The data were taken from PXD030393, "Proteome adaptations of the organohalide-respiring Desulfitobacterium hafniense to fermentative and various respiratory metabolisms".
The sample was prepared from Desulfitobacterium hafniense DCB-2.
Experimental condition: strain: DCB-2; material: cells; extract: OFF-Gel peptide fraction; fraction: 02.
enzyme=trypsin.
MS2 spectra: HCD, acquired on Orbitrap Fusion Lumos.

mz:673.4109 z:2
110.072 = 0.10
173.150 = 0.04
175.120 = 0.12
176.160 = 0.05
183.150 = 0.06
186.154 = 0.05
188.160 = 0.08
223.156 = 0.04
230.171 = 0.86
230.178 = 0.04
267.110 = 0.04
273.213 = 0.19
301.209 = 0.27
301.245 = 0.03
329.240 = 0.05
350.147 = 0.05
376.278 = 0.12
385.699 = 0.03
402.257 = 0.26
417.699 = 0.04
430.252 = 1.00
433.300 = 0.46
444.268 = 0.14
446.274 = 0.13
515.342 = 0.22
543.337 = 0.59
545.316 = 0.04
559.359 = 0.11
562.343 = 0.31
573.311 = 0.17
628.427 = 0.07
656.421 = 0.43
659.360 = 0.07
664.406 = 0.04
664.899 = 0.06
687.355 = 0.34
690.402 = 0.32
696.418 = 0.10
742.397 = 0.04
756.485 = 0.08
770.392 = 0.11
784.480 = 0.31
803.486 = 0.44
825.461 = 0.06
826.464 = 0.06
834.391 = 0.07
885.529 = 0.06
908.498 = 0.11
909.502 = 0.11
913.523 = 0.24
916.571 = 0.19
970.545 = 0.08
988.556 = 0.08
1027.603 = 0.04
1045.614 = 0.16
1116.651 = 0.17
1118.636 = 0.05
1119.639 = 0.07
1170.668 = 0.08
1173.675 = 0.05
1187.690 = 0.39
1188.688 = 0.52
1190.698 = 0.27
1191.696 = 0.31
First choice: (+229.16)-AEILQEGK(+229.16)
Reliability: 99%
Modified residues: a TMT 6/10/11-plex tag on the N-terminus and a TMT 6/10/11-plex tag on K8; Formula: C54[13C]8H106N12[15N]2O18; Bond coverage: 7 of 7; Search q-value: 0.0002; Precursor neutral mass: 1344.807 Da
Fragment matches: {"376.278": "y1", "433.300": "y2", "562.343": "y3", "690.402": "y4", "803.486": "y5", "916.571": "y6", "1045.614": "y7", "301.209": "b1", "430.252": "b2", "543.337": "b3", "656.421": "b4", "784.480": "b5", "913.523": "b6", "970.545": "b7", "545.316": "y3-NH3", "1027.603": "y7-H2O", "273.213": "a1", "402.257": "a2", "515.342": "a3", "628.427": "a4", "756.485": "a5", "885.529": "a6", "664.406": "prec-H2O^2+", "664.899": "prec-NH3^2+", "230.171": "cleaved tag"}
Probably mixed in: (+229.16)-VDENM(+15.99)PLM(+15.99)EHISALR, 3+, precursor 672.68. Ions: y1 175.120, b2 444.268, y4 446.274, y5 559.359, b3 573.311, b4 687.355, y6 696.418, y7 825.461, b5 834.391